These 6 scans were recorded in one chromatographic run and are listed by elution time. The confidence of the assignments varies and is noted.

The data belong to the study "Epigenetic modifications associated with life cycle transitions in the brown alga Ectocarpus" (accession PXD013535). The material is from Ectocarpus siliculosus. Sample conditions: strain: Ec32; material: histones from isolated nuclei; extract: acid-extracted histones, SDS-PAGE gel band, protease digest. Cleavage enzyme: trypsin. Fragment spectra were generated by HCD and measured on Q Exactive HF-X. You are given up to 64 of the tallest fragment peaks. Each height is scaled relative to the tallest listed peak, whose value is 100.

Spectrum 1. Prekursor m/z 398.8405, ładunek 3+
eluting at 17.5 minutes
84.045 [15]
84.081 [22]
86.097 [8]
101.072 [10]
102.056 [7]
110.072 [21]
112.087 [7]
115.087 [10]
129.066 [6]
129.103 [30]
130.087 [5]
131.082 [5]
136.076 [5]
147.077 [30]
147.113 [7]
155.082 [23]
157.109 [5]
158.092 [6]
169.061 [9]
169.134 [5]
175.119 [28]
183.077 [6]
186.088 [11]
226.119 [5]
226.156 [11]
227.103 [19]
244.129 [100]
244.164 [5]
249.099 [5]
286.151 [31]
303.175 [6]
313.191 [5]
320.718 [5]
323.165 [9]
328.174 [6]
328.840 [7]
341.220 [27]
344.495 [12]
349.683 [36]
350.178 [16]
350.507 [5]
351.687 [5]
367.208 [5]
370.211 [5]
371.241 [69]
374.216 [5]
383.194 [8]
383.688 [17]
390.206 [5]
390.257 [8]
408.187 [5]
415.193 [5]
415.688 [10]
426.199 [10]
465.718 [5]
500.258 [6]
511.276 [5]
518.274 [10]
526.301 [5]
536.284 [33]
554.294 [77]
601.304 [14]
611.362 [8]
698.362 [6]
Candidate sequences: no reliable match

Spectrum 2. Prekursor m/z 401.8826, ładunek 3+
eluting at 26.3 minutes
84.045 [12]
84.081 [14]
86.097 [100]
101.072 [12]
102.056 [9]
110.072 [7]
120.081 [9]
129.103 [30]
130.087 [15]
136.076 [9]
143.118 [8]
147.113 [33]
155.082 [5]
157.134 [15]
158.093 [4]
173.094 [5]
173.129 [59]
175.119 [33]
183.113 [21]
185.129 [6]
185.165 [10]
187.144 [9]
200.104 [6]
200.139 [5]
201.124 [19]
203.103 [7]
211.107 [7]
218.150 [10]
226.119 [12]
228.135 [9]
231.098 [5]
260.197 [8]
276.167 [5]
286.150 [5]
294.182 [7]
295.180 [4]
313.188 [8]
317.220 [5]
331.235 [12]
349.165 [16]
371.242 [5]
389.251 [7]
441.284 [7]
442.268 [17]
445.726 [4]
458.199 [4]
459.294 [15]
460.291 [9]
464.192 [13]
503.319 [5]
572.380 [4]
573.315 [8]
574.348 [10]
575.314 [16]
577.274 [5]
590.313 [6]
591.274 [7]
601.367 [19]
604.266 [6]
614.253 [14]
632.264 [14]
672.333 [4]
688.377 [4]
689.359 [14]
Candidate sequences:
#1 ERN[Deamidated]GSSIQAIK	95%
PTMs: deamidation on N3
Fragment assignments:
y1: 147.113
y2: 260.197
y3: 331.235
y4: 459.294
y5: 572.380
b2: 286.150
b4: 458.199
b6: 632.264
y1-18: 129.103
y1-17: 130.087
y4-18: 441.284
y4-17: 442.268
b6-18: 614.253
a1: 102.056
a6: 604.266
int. IQA: 313.188
imm(E-18): 84.045
imm(K-17): 84.081
imm(L/I): 86.097
imm(Q): 101.072

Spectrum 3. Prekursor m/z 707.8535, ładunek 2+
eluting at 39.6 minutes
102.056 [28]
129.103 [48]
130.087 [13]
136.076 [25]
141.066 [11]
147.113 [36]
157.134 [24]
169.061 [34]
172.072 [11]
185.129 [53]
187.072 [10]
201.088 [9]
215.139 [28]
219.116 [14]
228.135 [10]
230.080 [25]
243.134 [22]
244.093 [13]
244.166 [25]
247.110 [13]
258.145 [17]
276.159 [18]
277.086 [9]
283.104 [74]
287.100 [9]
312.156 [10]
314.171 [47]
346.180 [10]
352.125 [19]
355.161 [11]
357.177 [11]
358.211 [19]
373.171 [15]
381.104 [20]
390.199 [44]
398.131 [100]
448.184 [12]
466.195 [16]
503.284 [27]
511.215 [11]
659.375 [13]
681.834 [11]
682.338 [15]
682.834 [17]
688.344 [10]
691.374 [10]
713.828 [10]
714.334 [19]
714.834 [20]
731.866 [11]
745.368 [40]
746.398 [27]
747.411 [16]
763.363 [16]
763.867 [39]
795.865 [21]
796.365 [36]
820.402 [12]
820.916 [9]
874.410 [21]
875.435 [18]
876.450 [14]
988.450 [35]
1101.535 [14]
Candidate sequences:
#1 LAELNEGGC[Propionamide]VNPK	70%
Fragment assignments:
y1: 147.113
y2: 244.166
y3: 358.211
y6: 688.344
y7: 745.368
y8: 874.410
y9: 988.450
y10: 1101.535
b2: 185.129
b3: 314.171
y1-18: 129.103
y1-17: 130.087
a2: 157.134
int. EGG: 244.093
int. ELN: 357.177
imm(E): 102.056

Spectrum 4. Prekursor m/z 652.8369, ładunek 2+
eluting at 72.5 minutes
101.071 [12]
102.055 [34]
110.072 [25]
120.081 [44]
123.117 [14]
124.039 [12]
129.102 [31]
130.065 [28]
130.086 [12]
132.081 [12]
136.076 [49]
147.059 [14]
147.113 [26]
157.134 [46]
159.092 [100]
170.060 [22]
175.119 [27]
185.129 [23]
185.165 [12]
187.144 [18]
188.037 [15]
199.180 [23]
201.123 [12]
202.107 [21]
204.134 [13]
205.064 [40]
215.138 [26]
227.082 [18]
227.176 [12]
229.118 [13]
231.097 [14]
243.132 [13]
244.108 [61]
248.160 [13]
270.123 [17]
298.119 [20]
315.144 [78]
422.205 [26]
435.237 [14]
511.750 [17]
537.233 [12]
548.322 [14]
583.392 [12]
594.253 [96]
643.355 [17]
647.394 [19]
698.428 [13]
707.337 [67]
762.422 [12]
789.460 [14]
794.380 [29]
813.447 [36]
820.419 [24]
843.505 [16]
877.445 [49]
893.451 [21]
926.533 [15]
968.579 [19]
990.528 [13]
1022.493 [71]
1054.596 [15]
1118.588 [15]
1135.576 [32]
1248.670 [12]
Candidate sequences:
#1 WGALN[Deamidated]DVILM[Oxidation]R	99%
PTMs: deamidation on N5 and oxidation on M10
Fragment assignments:
y1: 175.119
y3: 435.237
y4: 548.322
y5: 647.394
y6: 762.422
y7: 877.445
y8: 990.528
y10: 1118.588
b2: 244.108
b3: 315.144
y5-64: 583.392
y7-64: 813.447
y8-64: 926.533
y10-64: 1054.596
imm(W): 159.092

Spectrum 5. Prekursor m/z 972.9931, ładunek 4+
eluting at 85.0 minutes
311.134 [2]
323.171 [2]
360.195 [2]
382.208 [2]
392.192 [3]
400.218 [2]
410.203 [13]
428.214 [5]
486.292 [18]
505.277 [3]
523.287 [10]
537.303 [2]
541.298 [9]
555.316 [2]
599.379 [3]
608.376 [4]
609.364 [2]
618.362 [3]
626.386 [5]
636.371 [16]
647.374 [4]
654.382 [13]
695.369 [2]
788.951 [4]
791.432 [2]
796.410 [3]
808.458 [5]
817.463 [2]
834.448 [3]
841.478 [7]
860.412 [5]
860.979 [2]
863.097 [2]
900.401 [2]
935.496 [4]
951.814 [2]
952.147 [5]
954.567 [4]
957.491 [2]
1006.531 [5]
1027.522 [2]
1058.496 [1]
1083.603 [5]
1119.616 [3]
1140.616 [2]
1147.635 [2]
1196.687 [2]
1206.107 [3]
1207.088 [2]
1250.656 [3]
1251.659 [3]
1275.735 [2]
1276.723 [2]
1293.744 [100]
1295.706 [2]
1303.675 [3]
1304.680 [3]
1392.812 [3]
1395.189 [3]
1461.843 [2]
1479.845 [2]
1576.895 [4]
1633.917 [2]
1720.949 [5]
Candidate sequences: unknown

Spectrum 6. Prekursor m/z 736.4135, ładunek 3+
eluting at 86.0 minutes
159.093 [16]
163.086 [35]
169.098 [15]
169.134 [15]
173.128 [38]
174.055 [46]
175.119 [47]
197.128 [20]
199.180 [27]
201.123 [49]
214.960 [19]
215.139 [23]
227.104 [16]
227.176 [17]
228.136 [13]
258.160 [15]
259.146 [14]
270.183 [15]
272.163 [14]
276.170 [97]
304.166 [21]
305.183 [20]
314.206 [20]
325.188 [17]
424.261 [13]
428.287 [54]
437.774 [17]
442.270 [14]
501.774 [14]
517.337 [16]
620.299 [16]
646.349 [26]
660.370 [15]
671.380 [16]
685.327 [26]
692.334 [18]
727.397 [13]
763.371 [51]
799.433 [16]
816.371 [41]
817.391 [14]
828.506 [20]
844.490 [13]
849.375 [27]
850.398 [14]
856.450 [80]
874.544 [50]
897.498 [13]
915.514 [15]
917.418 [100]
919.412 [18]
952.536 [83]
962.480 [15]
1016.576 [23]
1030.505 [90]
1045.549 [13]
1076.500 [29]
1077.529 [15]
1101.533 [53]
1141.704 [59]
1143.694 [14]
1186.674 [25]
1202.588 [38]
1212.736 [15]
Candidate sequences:
#1 W[Trp->Kynurenin]IPELQSHAPGIPFILVGTK	40%
Fragment assignments:
y3: 305.183
y5: 517.337
y8: 874.544
y8^2: 437.774
y11: 1141.704
y12: 1212.736
y18^2: 952.536
b2: 304.166
b11-18: 1202.588
a1: 163.086
a2: 276.170
int. LVG: 270.183
int. PELQSH: 692.334
imm(W): 159.093